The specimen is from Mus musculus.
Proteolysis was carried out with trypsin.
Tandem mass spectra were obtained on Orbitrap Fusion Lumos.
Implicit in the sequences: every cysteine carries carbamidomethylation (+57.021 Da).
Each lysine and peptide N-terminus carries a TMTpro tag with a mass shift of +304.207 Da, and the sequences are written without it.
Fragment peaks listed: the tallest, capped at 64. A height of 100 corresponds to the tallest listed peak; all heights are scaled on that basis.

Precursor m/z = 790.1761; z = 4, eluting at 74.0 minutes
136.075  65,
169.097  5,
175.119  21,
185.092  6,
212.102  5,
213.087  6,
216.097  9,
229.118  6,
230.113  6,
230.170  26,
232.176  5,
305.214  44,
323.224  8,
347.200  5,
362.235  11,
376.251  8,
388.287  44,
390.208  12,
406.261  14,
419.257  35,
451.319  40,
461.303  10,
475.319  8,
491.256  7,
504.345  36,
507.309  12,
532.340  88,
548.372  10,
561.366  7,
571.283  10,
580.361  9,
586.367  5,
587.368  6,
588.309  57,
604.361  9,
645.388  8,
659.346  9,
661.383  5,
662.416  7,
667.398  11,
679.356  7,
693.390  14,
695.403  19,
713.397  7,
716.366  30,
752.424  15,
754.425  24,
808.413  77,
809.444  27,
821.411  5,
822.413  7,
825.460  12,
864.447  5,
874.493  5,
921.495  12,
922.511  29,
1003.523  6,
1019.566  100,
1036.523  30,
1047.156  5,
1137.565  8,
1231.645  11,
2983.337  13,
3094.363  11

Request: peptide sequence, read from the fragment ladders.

The precursor has m/z 790.1761 and charge 4+, which gives a neutral mass of 3156.675 Da.

Take water plus a proton (19.018) as the start and read the y series from the C-terminus:
y1 451.319: +432.301 = K(+304.21)
y2 580.361: +129.042 = E
y3 667.398: +87.037 = S
y4 754.425: +87.027 = S
y5 825.460: +71.035 = A
y6 922.511: +97.051 = P
y7 1019.566: +97.055 = P
y9 1231.645: +212.079 = a mass that would fit D + P
Delta (MH+ - last y): 1926.04 = an unresolved gap

b series, reading in from the N-terminus, initial value a proton (1.007):
b1 406.261: +405.254 = T with the terminal +304.21
b2 507.309: +101.048 = T
b3 693.390: +186.081 = W
b4 808.413: +115.023 = D
b5 921.495: +113.082 = L/I
b6 1036.523: +115.028 = D
b7 1137.565: +101.042 = T

b 1137.565 plus y 1231.645 differs from the neutral mass plus two protons by 789.48 = an unresolved gap

These singly charged ions give only part of the sequence: TTWDLDT<gap 789.48><gap 212.079>PPASSEK. Leu and Ile weigh the same, so both are written L.

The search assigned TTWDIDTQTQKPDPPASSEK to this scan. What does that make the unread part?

789.48 = QTQK[TMTpro] (calculated 789.467)
212.079 = PD (calculated 212.080)
Its calculated mass is 3156.676 Da, and the precursor gives 3156.675.

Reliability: confident, 99%
Fragment ions: {"whole tag": 305.21, "b1": 406.26, "y1": 451.32, "b2": 507.31, "y2": 580.36, "internal KPD": 645.39, "internal TQK": 662.42, "y3": 667.40, "b3": 693.39, "y4": 754.43, "b4": 808.41, "y5": 825.46, "b5": 921.50, "y6": 922.51, "y7": 1019.57, "b6": 1036.52, "b7": 1137.57, "y9": 1231.65}
Likely interfering peptide: AVEGCVSASQAATEDGQLLR [z=3] - y1 175.12, b2 475.32, y5 586.37, b3 604.36, b4 661.38, b5 821.41